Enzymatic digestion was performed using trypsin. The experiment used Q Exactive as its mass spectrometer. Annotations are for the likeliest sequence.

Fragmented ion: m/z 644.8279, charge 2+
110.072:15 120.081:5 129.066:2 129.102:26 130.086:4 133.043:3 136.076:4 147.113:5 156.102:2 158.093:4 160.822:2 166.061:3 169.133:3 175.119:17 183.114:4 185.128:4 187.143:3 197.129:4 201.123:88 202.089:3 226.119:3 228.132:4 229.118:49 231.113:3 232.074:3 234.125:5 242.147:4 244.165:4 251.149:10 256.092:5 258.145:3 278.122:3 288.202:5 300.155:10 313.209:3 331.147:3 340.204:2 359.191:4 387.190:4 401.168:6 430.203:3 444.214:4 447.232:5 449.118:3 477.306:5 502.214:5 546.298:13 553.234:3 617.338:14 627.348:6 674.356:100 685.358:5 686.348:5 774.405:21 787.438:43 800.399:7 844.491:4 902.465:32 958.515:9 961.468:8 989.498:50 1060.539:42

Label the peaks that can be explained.
674.356 is y7, 201.123 is a2, 989.498 is y10, 229.118 is b2, 787.438 is y8, 1060.539 is y11, 902.465 is y9, 175.119 is y1, 617.338 is y6, 546.298 is y5, 300.155 is b3, 502.214 is b5, 447.232 is y4, 228.132 is internal-VQ, 242.147 is internal-IGA, 387.190 is b4, 359.191 is a4, 185.128 is internal-IA, 158.093 is y1-17, 430.203 is y4-17, 129.066 is internal-GA

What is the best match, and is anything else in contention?
DIASDIGAVQSGR, confident

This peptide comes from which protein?
Microtubule-associated protein futsch (LOC725131, A0A7M7SP15), residues 5858 to 5870.